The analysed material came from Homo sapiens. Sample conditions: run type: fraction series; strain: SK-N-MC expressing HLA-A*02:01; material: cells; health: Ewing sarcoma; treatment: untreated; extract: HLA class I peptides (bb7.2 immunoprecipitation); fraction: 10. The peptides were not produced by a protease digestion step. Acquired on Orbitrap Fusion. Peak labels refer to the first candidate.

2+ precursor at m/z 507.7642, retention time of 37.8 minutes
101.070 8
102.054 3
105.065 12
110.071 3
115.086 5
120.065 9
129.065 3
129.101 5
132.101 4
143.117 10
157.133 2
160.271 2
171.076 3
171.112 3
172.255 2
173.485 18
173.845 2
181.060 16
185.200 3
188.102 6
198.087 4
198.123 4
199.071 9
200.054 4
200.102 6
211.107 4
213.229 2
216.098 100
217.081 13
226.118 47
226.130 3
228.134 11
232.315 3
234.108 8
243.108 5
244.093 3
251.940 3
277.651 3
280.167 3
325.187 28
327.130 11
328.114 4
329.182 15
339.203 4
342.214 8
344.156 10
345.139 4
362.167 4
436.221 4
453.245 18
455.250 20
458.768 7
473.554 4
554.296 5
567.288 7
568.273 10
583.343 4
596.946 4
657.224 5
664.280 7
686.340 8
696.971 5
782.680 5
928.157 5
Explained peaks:
120.065,y1
234.108,y2
362.167,y3
686.340,y6
216.098,b2
329.182,b3
554.296,b5
102.054,y1-H2O
217.081,y2-NH3
344.156,y3-H2O
345.139,y3-NH3
198.087,b2-H2O
199.071,b2-NH3
188.102,a2
325.187,internal-PQV
339.203,internal-QLP
453.245,internal-PQVQ
567.288,internal-PQVQN
101.070,Imm-Q
Interpretation: SQLPQVQNT
Match confidence: 99%
Lower-ranked matches: n/a
PTMs: none | Chemical formula: C42H71N13O16 | Monoisotopic mass: 1013.5142 Da | Precursor error: -0.3 ppm | Intensity explained: 47% | Backbone bonds with an ion: 6 of 8 | Source protein: RNA-binding protein 4 (RBM4, Q9BWF3) | Taxon: Homo sapiens | Precursor neutral mass: 1013.514 Da